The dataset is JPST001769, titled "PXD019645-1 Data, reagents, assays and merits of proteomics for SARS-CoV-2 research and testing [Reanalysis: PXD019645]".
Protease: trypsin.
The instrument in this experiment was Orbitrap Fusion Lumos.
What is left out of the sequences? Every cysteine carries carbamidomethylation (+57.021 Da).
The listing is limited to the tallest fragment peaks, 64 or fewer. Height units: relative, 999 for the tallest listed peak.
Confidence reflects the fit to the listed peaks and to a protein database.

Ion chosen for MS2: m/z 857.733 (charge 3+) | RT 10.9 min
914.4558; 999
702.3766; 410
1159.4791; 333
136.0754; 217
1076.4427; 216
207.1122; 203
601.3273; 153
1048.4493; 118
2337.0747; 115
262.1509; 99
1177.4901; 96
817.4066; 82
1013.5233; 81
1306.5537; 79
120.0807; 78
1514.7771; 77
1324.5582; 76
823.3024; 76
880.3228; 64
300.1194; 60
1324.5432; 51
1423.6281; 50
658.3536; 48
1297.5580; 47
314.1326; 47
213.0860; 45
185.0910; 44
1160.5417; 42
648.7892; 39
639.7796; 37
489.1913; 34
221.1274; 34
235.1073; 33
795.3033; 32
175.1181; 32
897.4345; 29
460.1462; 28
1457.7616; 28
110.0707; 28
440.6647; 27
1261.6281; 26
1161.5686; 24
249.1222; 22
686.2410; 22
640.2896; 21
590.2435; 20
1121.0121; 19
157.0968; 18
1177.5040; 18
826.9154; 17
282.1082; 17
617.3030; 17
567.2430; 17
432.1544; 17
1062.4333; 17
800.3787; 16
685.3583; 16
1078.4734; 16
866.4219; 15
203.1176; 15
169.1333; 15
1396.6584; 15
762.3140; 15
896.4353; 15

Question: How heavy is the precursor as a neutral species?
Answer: Multiplying (m/z − 1.00728) by 3 gives a neutral mass of 2570.177 Da.

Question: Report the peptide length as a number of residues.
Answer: Length: 23 residues.

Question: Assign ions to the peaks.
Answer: H immonium (110.0707); F immonium (120.0807); Y immonium (136.0754); internal-PS-CO (157.0968); y1 (175.1181); internal-PS (185.0910); a2 (207.1122); internal-PD (213.0860); internal-TF-CO (221.1274); b2 (235.1073); internal-TF (249.1222); y2 (262.1509); internal-PSD-H2O (282.1082); internal-PSD (300.1194); internal-PDT (314.1326); internal-PSDC (460.1462); y5 (601.3273); internal-PEHGPV (617.3030); internal-PSDCPE (686.2410); y6 (702.3766); y7-NH3 (800.3787); y7 (817.4066); y8-H2O (896.4353); y8-NH3 (897.4345); y8 (914.4558); y9 (1013.5233); y11 (1261.6281); y13 (1457.7616); y14 (1514.7771); y21 (2337.0747)

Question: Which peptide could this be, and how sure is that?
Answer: AYPSDCPEHGPVTFVPDTPIESR [0.99]

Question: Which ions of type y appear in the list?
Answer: y1, y2, y5, y6, y7, y8, y9, y11, y13, y14 and y21.